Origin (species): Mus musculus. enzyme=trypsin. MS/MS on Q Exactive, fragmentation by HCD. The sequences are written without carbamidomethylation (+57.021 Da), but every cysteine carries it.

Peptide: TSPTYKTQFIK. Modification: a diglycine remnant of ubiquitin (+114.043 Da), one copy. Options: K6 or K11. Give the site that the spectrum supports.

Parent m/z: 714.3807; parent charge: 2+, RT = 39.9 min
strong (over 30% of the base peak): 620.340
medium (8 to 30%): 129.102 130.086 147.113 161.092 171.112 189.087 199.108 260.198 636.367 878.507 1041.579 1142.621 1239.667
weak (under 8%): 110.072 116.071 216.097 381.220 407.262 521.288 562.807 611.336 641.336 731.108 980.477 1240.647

The modification sits at K6, so the peptide is TSPTYK(gg)TQFIK. K6 accounts for y1 at 147.113, y2 at 260.198 and y5 at 636.367, which K11 cannot do.

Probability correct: 99%
Peak identities: y9^2+ at 620.340 | y1 at 147.113 | y7 at 1041.579 | a2 at 161.092 | y8 at 1142.621 | PT internal at 199.108 | y5 at 636.367 | y6 at 878.507 | y9 at 1239.667 | y1-H2O at 129.102 | b2 at 189.087 | y1-NH3 at 130.086 | PT-CO internal at 171.112 | y2 at 260.198 | y3 at 407.262 | y9-H2O^2+ at 611.336 | b10^2+ at 641.336 | y8-H2O^2+ at 562.807 | y7^2+ at 521.288